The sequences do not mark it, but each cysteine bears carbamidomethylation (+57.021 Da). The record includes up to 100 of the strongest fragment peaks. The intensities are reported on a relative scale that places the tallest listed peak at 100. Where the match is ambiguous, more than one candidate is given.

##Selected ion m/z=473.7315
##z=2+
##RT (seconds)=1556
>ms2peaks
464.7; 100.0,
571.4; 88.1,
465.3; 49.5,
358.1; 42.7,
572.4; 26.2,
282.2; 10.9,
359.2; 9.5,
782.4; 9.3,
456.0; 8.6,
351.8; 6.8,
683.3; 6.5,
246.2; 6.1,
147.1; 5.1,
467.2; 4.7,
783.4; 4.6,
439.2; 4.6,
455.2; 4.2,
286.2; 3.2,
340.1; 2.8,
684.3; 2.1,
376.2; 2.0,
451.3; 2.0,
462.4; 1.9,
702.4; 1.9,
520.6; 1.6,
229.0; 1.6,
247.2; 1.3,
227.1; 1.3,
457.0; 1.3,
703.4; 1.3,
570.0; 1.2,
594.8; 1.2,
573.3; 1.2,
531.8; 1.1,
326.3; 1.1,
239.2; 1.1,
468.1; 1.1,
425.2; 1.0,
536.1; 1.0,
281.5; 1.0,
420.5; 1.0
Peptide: EDMPDLVK
Estimated confidence: high
Molecular formula: C40H67N9O15S; Matched intensity: 70%; Backbone bonds with an ion: 4 of 7; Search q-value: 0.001; From protein: Nicotinate-nucleotide--dimethylbenzimidazole phosphoribosyltransferase (cobT, A0AAC9QSG4); Protein positions: 120-127; Order not fixed by the main ion series: E1-D2, P4-L6
What each peak is: y1+ at 147.1; y2+ at 246.2; y5++ at 286.2; y6++ at 351.8; b3-H2O+ at 358.1; b4-H2O+ at 455.2; prec-H2O++ at 464.7; y5+ at 571.4; y5+ isotope at 572.4; b6-H2O+ at 683.3; b7-H2O+ at 782.4

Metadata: Taxonomy: Eubacterium limosum. Proteome of Eubacterium limosum grown on gamma-butyrobetaine to identify enzymes for its demethylation. Four biological replicate cultures were analyzed; comparison to lactate-grown cells comes from earlier datasets. Sample details: strain: ATCC 8486; genome: CP019962.1; material: cells; treatment: gamma-butyrobetaine as growth substrate; dose: 50 mM; medium: defined anaerobic low salt medium. Digested with trypsin. Mass spectrometer used: Orbitrap Fusion. Low-resolution MS/MS; allow 0.5 m/z on fragment masses.